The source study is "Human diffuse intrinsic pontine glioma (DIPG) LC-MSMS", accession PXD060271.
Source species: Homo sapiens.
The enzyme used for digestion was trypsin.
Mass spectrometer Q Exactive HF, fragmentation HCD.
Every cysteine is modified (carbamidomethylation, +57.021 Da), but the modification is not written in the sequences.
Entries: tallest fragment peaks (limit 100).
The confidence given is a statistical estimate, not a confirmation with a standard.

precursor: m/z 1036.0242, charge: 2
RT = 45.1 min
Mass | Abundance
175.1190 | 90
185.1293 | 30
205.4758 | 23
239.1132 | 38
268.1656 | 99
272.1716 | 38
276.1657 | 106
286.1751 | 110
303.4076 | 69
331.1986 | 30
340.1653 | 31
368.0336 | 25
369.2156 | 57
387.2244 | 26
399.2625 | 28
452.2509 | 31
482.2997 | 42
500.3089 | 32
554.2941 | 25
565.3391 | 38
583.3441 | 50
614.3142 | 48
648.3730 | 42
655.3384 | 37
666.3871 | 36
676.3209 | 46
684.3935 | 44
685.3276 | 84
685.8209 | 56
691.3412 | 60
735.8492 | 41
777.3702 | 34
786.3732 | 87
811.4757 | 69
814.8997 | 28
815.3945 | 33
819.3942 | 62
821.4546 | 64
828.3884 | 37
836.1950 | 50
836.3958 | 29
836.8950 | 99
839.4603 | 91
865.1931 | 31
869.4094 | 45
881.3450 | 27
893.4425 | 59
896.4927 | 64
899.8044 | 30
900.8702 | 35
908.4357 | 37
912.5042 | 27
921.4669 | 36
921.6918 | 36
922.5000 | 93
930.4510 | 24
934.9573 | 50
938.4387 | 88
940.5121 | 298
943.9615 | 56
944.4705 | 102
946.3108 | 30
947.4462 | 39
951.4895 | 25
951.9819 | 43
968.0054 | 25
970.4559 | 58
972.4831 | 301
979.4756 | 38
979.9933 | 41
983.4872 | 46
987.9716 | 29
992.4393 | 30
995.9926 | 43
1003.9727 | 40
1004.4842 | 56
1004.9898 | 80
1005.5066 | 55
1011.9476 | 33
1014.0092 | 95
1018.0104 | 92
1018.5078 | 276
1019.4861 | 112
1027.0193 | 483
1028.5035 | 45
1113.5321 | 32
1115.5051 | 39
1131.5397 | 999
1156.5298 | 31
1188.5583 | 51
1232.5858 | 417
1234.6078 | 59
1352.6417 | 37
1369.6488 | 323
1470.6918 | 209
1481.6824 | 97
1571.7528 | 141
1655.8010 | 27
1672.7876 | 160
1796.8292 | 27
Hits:
  IATITTTHTPSQQGTQETR (confidence 99%)
Molecular formula: C85H143N27O33; Calculated mass: 2070.0342 Da; Mass error: -0.2 ppm; Intensity explained: 61%; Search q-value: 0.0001; Source protein: Membrane-associated guanylate kinase, WW and PDZ domain-containing protein 1 (MAGI1, Q96QZ7); Protein's organism: Homo sapiens
Assigned peaks:
175.1190 → y1+
185.1293 → b2+
239.1132 → internal TH
268.1656 → b3-H2O+
276.1657 → y2+
286.1751 → b3+
387.2244 → internal ATIT
399.2625 → b4+
482.2997 → b5-H2O+
500.3089 → b5+
583.3441 → b6-H2O+
676.3209 → y12-H2O++
684.3935 → b7-H2O+
685.3276 → y12++
691.3412 → y6+
735.8492 → y13++
777.3702 → y14-H2O++
786.3732 → y14++
819.3942 → y7+
821.4546 → b8-H2O+
828.3884 → y15-NH3++
836.8950 → y15++
839.4603 → b8+
893.4425 → y16++
922.5000 → b9-H2O+
934.9573 → y17-H2O++
940.5121 → b9+
943.9615 → y17++
944.4705 → y17++ isotope
947.4462 → y8+
979.4756 → y18++
1027.0193 → precursor-H2O++
1113.5321 → y10-H2O+
1131.5397 → y10+
1232.5858 → y11+
1369.6488 → y12+
1470.6918 → y13+
1571.7528 → y14+
1672.7876 → y15+